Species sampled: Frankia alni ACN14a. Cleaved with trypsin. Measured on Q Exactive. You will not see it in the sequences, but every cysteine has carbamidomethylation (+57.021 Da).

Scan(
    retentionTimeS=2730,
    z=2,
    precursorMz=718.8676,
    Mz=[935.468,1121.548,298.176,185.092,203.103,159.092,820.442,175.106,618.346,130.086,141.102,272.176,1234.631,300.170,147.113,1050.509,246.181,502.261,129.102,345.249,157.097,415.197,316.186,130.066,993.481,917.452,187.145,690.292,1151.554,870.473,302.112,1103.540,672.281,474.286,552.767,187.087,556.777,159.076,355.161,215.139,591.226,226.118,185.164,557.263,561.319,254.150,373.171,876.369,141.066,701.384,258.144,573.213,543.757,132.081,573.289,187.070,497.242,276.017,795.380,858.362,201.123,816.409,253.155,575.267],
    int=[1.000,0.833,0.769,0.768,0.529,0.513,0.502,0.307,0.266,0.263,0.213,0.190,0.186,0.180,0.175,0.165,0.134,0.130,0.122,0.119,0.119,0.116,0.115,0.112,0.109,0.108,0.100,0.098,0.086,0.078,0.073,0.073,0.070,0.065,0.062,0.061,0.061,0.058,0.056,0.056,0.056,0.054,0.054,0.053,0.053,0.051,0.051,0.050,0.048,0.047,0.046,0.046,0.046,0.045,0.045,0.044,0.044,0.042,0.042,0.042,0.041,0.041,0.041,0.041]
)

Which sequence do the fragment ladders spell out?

The 2+ precursor at m/z 718.8676 corresponds to a neutral mass of 1435.721 Da.

y ladder as read from the C-terminus, with water plus a proton (19.018) as the base:
y1 147.113: +128.095 = K
y2 246.181: +99.068 = V
y3 345.249: +99.068 = V
y5 561.319: +216.070 = possibly D + T, or E + S (order not shown)
y6 618.346: +57.027 = G
y8 820.442: +202.096 = possibly A + M, or T + T (order not shown)
y9 935.468: +115.026 = D
y10 1121.548: +186.080 = W
y11 1234.631: +113.083 = L/I
The last y ion falls 202.10 short of MH+, which corresponds to possibly A + M, or T + T (order not shown)

Stepping through the b ions from the N-terminus, beginning from a proton (1.007):
b2 203.103: +202.096 = possibly A + M, or T + T (order not shown)
b3 316.186: +113.083 = L/I
b4 502.261: +186.075 = W

The steps fix {202.096}LWD{202.096}G{216.070}VVK, where a mass stands for residues that they leave open. Read L as L or I.

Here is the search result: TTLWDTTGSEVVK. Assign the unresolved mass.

TT weighs 202.095, for the gap of 202.096.
TT weighs 202.095, for the gap of 202.096.
SE weighs 216.075, for the gap of 216.070.
Whole peptide: calculated 1435.719 Da, measured 1435.721.

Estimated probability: 99%
Fragment ions:
147.113	y1
246.181	y2
345.249	y3
561.319	y5
618.346	y6
820.442	y8
935.468	y9
1121.548	y10
1234.631	y11
203.103	b2
316.186	b3
502.261	b4
129.102	y1-H2O
130.086	y1-NH3
701.384	y7-H2O
917.452	y9-H2O
1103.540	y10-H2O
552.767	y10-NH3^2
185.092	b2-H2O
298.176	b3-H2O
175.106	a2
141.066	TG-H2O internal
159.076	TG internal
187.145	TL-CO internal
215.139	TL internal
272.176	LW-CO internal
300.170	LW internal
302.112	WD internal
373.171	GSEV internal
415.197	LWD internal
159.092	imm W
Likely also present: ADVTGPTCVDVFR/2 at m/z 718.85, with b2 187.070, y6 795.380, y8 993.481, y9 1050.509, y10 1151.554